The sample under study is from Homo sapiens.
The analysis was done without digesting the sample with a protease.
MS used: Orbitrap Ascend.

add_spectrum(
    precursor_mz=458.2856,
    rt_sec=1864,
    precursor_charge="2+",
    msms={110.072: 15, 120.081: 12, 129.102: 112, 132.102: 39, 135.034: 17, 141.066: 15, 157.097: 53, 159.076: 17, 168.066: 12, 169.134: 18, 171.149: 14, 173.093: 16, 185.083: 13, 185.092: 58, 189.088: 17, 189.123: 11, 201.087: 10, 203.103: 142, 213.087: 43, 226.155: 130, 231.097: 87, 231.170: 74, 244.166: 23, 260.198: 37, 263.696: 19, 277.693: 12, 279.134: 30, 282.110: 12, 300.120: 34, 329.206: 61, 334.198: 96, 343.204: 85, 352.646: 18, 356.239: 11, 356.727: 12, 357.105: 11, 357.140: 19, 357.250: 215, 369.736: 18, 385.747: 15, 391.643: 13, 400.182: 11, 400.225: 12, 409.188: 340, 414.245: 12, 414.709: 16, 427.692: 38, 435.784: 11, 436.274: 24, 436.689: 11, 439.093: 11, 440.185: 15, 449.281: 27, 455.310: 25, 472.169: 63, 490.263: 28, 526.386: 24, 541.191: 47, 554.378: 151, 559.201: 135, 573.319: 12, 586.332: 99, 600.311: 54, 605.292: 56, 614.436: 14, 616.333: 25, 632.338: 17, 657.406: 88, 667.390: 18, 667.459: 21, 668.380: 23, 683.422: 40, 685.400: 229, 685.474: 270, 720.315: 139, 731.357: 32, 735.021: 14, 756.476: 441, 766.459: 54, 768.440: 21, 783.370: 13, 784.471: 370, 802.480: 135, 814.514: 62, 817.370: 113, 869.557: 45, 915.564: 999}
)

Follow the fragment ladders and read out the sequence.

A neutral mass of 914.557 Da follows from the precursor at m/z 458.2856 with charge 2+.

y ladder from the C-terminus, baseline water + proton = 19.018:
y1 132.102: +113.084 = L/I
y2 231.170: +99.068 = V
y ion 614.436: +383.266 = an unassigned stretch
y ion 685.474: +71.038 = A
y ion 814.514: +129.040 = E
MH+ minus the last y ion: 101.05 = T

b series read N-terminus first; origin at a proton (1.007):
b2 231.097: +230.090 = a gap that fits E + T, or M + V (order open)
b ion 586.332: +355.235 = an unassigned stretch
b ion 685.400: +99.068 = V
b ion 784.471: +99.071 = V
Delta mass, final b ion to full peptide (MH+ minus water): 113.08 = L/I

The complement of y 614.436 lies 284.20 from b 586.332: a gap that fits K + R (order open)

So far the sequence reads TEA{284.20}VVL, with masses in place of the unread parts. Read L as L or I.

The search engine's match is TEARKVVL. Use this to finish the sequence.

Gap 284.20 -> RK (284.196)
Total: 914.555 Da calculated, 914.557 Da from the precursor.

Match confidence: firm, 99%
Annotated peaks: {"y1": 132.102, "a2": 203.103, "b2-H2O": 213.087, "b2": 231.097, "y2": 231.170, "b6-H2O++": 334.198, "b6++": 343.204, "int(ARK)": 356.239, "parent-H2O++": 449.281, "int(ARKV)": 455.310, "b5": 586.332, "y5": 614.436, "a6": 657.406, "b6-H2O": 667.390, "b6-NH3": 668.380, "b6": 685.400, "y6": 685.474, "a7": 756.476, "b7-H2O": 766.459, "b7": 784.471, "y7": 814.514, "parent": 915.564}
Probably mixed in: SPDGSDPKL (2+, m/z 458.23): b2 185.092, y2 260.198, b3 300.120, b4 357.140, y3 357.250, b6 559.201, y6 616.333, y7 731.357